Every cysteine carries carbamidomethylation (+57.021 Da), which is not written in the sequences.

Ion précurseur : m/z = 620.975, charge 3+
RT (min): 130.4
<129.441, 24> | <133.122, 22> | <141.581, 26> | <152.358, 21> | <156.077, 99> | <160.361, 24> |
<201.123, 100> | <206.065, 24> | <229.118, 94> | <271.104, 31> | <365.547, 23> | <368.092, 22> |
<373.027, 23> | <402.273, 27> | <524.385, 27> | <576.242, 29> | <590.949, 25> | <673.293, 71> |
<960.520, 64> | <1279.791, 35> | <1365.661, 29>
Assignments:
- 156.077: y1
- 271.104: y2
- 576.242: y5
- 673.293: y6
- 229.118: b2
- 960.520: b8
- 201.123: a2
Ranked matches:
1. VELFARPFPMPGFTDH	good, 90%
Modifications: none; Molecular formula: C88H125N21O22S; Theoretical neutral mass: 1859.9029 Da; Matched intensity: 58%; Bond coverage: 6 of 15; From protein: Serine hydroxymethyltransferase (SHMT2, A0A671VP96); Location: 535-550; Residues the ladder does not order: V1-E2, L3-F8, P9-M10, G12-T14

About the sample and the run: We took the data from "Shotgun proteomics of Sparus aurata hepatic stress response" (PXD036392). The sample was prepared from Sparus aurata. Label-free shotgun proteomics of gilthead seabream liver to characterise the hepatic stress response. Three separate trials (overcrowding, repeated net handling with air exposure, and hypoxia) each compared a control group with a challenged group in triplicate tanks, with two fish sampled per tank. The sample: material: liver; trial: overcrowding; time: 54 days. For digestion, trypsin was used. Spectrometer: Q Exactive.